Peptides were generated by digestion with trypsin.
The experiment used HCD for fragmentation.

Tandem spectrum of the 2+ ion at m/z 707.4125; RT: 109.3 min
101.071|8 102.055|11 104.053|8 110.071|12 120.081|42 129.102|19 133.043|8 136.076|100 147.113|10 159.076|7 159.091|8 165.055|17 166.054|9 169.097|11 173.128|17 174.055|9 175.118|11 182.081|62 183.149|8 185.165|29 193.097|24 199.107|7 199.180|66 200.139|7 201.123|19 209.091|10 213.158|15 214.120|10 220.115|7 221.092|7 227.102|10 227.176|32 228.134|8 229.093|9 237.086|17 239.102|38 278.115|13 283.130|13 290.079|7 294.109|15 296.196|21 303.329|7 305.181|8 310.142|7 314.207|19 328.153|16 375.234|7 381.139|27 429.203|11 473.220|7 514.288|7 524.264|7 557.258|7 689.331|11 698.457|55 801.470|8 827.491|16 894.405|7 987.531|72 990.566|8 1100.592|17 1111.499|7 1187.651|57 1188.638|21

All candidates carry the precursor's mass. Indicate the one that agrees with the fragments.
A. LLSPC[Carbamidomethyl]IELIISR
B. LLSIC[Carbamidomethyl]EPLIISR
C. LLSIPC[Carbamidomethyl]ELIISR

B fits best.

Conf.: near certain
Explained peaks:
102.055  Imm-E
133.043  Imm-C(cam)
175.118  y_1
199.180  a_2
227.176  b_2
296.196  b_3-H2O
314.207  b_3
375.234  y_3
698.457  y_6
827.491  y_7
987.531  y_8
1100.592  y_9
1187.651  y_10